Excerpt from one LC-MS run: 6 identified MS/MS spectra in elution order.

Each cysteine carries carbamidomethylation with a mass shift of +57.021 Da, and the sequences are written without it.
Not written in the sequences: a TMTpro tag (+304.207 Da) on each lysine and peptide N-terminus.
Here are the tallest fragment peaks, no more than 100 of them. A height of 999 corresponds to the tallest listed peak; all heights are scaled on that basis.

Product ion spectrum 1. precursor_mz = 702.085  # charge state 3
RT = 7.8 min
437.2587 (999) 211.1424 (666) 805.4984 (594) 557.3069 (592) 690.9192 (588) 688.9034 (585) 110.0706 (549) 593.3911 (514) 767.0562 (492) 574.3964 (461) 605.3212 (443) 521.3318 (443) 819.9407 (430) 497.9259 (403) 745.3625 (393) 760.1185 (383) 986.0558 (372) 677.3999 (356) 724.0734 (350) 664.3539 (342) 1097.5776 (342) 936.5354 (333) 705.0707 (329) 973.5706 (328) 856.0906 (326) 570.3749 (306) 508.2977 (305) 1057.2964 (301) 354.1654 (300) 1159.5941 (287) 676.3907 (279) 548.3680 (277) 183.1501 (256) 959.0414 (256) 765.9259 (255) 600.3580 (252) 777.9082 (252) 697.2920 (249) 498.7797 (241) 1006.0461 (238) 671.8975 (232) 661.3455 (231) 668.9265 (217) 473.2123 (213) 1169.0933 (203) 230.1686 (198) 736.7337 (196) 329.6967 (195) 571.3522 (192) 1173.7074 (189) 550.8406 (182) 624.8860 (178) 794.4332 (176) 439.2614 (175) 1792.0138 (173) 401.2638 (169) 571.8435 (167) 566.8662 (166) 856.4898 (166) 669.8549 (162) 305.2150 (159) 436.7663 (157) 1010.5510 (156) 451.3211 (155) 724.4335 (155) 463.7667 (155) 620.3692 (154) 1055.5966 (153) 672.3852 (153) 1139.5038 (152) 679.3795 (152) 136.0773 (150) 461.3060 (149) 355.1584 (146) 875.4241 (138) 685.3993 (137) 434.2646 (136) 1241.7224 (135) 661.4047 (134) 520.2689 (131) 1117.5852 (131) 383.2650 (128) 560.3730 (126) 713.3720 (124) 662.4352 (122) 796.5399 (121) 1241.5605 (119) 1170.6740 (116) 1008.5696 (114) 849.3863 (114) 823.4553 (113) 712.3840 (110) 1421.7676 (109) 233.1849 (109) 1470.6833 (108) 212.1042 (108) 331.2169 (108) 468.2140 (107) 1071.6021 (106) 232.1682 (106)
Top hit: LRPSDPTVPLMAAK (confidence 0.90)
Formula: C82[13C]14H164N20[15N]4O25S
Calculated monoisotopic mass: 2103.2371 Da
Explained intensity: 15%
Species: Homo sapiens
Peak assignments: 451.3211 -> y1, 593.3911 -> y3, 724.4335 -> y4, 765.9259 -> y12++, 574.3964 -> b2, 437.2587 -> b5++, 1071.6021 -> b7, 1170.6740 -> b8, 690.9192 -> b10++, 856.4898 -> b5-NH3, 305.2150 -> intact tag

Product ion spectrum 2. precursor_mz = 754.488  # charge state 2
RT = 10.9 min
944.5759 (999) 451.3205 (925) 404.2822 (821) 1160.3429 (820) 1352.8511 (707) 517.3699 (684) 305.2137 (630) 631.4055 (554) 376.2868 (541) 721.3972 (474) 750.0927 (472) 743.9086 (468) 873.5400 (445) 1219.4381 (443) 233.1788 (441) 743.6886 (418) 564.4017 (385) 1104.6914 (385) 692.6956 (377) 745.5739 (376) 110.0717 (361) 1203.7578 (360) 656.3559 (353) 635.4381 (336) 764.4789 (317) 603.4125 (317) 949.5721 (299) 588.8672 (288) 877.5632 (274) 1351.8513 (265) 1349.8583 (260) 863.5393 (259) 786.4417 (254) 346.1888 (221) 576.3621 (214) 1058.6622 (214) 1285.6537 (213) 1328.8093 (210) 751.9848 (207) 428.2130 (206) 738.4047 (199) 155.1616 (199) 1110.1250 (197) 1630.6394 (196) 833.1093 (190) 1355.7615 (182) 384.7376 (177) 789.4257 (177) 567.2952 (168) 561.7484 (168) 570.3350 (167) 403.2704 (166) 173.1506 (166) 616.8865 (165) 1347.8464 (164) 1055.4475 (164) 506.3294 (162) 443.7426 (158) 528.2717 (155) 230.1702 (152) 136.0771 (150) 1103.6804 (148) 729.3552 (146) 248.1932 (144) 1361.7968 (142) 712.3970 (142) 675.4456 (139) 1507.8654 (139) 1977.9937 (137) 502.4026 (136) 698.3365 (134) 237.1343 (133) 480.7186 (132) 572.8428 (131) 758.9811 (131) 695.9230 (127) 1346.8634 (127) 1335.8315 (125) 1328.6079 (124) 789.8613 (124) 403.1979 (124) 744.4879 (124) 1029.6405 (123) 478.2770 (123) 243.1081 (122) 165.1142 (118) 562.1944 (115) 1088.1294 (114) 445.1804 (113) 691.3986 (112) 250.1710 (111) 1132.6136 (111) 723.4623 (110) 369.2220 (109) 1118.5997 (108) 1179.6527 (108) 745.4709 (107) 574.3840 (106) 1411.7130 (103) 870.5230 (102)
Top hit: VLNLEALK (confidence 0.99)
Formula: C57[13C]14H124N12[15N]4O18
Calculated monoisotopic mass: 1506.9631 Da
Explained intensity: 32%
Peak assignments: 451.3205 -> y1, 564.4017 -> y2, 635.4381 -> y3, 764.4789 -> y4, 877.5632 -> y5, 1104.6914 -> y7, 404.2822 -> b1, 517.3699 -> b2, 631.4055 -> b3, 744.4879 -> b4, 873.5400 -> b5, 944.5759 -> b6, 376.2868 -> a1, 603.4125 -> a3, 745.4709 -> p-H2O++, 428.2130 -> NLEA internal, 305.2137 -> intact tag

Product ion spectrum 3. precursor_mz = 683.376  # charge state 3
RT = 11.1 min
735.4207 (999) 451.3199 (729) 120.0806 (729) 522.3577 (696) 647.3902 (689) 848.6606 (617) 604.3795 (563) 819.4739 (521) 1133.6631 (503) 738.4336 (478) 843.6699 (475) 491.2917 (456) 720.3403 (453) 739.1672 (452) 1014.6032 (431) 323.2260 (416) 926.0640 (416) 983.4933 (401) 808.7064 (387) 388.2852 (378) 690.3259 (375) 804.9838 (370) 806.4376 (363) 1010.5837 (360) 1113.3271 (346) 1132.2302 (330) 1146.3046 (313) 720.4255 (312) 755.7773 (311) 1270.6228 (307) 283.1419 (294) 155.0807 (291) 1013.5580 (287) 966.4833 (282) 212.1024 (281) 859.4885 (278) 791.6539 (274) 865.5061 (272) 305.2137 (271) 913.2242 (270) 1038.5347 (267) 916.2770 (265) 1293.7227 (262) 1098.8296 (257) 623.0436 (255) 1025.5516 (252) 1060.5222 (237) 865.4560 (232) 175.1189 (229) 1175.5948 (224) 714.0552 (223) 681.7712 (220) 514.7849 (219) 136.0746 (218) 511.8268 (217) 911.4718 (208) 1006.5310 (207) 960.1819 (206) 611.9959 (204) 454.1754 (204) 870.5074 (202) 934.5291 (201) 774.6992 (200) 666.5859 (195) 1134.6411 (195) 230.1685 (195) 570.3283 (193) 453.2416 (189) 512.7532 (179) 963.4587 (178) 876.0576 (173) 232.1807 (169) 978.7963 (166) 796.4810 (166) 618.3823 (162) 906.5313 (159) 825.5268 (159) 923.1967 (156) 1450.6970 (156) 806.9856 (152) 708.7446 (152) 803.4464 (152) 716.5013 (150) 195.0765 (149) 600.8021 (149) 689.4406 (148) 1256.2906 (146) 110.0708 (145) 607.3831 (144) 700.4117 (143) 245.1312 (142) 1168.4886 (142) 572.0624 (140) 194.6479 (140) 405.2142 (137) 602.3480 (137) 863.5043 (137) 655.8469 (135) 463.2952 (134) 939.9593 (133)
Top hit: WLMATQQFESAK (confidence 0.99)
Formula: C81[13C]14H148N18[15N]4O25S
Calculated monoisotopic mass: 2047.1058 Da
Explained intensity: 20%
Species: Homo sapiens
Peak assignments: 451.3199 -> y1, 522.3577 -> y2, 738.4336 -> y4, 1013.5580 -> y6, 491.2917 -> b1, 604.3795 -> b2, 735.4207 -> b3, 720.4255 -> y4-H2O, 463.2952 -> a1, 120.0806 -> imm F, 305.2137 -> intact tag

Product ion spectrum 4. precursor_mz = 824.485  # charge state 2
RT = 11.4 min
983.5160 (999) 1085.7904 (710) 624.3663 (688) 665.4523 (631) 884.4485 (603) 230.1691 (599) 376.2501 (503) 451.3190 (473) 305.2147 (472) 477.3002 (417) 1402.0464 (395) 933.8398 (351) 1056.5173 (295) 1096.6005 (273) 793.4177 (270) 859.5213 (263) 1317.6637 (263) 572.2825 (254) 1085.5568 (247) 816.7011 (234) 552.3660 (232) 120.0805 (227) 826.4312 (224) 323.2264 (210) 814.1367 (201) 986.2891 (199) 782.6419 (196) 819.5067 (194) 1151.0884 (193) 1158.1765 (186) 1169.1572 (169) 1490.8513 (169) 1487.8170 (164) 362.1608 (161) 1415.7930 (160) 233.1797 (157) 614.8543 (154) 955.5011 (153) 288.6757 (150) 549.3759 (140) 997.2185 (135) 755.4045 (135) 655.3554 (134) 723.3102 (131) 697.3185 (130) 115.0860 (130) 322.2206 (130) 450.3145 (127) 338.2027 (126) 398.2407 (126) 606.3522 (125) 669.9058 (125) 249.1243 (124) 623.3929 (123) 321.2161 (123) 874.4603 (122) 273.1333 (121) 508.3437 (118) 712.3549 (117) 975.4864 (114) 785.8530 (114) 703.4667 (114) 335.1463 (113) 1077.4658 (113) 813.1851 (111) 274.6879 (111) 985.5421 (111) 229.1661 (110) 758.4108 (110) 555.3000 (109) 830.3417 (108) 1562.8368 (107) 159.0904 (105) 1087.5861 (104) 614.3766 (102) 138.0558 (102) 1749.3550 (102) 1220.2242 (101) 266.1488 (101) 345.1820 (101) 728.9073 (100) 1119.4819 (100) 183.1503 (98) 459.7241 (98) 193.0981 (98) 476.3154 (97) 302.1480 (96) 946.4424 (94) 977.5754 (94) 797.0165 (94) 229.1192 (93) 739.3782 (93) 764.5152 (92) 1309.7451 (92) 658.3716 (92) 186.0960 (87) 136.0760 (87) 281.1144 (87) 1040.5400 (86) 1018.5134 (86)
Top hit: ATFMEVLTK (confidence 0.99)
Formula: C63[13C]14H128N12[15N]4O20S
Calculated monoisotopic mass: 1646.9563 Da
Explained intensity: 31%
Species: Homo sapiens
Peak assignments: 451.3190 -> y1, 552.3660 -> y2, 665.4523 -> y3, 764.5152 -> y4, 376.2501 -> b1, 477.3002 -> b2, 624.3663 -> b3, 755.4045 -> b4, 884.4485 -> b5, 983.5160 -> b6, 1096.6005 -> b7, 606.3522 -> b3-H2O, 120.0805 -> imm F, 305.2147 -> intact tag

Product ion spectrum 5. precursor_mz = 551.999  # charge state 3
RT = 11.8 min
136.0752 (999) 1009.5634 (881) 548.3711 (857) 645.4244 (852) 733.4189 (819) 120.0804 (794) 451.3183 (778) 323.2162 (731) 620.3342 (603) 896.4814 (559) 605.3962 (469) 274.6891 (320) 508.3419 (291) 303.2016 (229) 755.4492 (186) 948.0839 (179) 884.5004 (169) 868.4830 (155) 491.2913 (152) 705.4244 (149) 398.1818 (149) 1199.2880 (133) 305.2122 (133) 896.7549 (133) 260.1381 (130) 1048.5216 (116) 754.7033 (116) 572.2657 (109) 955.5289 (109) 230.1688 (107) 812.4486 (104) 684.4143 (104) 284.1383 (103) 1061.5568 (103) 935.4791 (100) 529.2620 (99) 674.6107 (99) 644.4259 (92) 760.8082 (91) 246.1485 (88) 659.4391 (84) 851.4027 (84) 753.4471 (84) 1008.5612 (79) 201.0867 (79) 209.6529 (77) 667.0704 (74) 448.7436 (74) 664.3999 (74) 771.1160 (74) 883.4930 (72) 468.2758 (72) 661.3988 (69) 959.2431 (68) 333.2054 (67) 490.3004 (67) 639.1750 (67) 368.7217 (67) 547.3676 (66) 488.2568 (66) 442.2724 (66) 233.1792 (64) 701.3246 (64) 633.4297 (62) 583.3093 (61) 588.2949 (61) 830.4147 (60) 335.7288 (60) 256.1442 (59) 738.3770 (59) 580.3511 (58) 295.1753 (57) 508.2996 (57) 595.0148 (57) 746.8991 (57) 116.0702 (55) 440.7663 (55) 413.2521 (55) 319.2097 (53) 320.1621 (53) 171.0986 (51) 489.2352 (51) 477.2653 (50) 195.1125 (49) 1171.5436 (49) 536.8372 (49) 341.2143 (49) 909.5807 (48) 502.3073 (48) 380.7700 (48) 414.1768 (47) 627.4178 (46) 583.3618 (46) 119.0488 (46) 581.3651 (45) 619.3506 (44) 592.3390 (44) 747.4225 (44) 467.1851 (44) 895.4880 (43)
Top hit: WELYIPPK (confidence 0.99)
Formula: C69[13C]14H126N12[15N]4O18
Calculated monoisotopic mass: 1652.9787 Da
Explained intensity: 51%
Species: Homo sapiens
Peak assignments: 451.3183 -> y1, 548.3711 -> y2, 274.6891 -> y2++, 645.4244 -> y3, 323.2162 -> y3++, 491.2913 -> b1, 620.3342 -> b2, 733.4189 -> b3, 896.4814 -> b4, 1009.5634 -> b5, 592.3390 -> a2, 705.4244 -> a3, 868.4830 -> a4, 195.1125 -> PP internal, 136.0752 -> imm Y, 305.2122 -> intact tag

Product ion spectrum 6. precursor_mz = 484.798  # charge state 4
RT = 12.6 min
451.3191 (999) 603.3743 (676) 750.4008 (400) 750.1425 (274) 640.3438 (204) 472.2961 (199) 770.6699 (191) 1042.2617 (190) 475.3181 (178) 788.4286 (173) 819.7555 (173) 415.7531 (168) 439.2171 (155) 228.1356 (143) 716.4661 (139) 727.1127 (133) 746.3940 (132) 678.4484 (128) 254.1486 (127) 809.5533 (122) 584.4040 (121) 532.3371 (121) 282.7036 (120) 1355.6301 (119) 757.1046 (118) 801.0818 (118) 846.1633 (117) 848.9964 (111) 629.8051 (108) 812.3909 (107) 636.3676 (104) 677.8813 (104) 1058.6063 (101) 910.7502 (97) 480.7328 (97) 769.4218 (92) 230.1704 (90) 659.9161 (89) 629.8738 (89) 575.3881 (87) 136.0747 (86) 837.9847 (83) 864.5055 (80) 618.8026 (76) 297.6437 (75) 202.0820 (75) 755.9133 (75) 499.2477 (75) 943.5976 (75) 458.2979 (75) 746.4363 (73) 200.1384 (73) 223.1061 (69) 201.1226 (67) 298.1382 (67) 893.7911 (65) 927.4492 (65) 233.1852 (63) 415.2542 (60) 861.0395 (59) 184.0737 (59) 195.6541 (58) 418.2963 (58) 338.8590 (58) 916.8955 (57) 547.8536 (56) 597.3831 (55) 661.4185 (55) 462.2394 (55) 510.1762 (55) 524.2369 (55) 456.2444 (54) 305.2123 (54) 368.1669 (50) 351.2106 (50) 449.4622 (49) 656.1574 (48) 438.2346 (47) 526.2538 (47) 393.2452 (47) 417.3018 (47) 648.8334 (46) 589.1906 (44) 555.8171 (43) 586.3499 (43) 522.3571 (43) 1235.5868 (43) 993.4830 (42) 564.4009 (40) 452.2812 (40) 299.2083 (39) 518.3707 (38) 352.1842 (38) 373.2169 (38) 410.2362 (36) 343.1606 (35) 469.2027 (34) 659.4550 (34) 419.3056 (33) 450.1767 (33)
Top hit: LGQLNIDISNIK (confidence 0.99)
Formula: C74[13C]14H152N18[15N]4O25
Calculated monoisotopic mass: 1935.1650 Da
Explained intensity: 28%
Species: Homo sapiens
Peak assignments: 451.3191 -> y1, 564.4009 -> y2, 282.7036 -> y2++, 678.4484 -> y3, 418.2963 -> b1, 475.3181 -> b2, 603.3743 -> b3, 716.4661 -> b4, 943.5976 -> b6, 1058.6063 -> b7, 661.4185 -> y3-NH3, 586.3499 -> b3-NH3, 575.3881 -> a3, 343.1606 -> NID internal, 456.2444 -> LNID internal, 305.2123 -> intact tag

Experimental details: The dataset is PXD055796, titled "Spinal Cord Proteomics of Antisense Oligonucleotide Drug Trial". Sample origin: Homo sapiens. Recorded for this sample: run type: fraction series; material: spinal cord tissue; extract: high-pH reversed-phase peptide fraction; fraction: 23. Enzymatic digestion was performed using trypsin. Precursors were fragmented using HCD; instrument: Orbitrap Astral.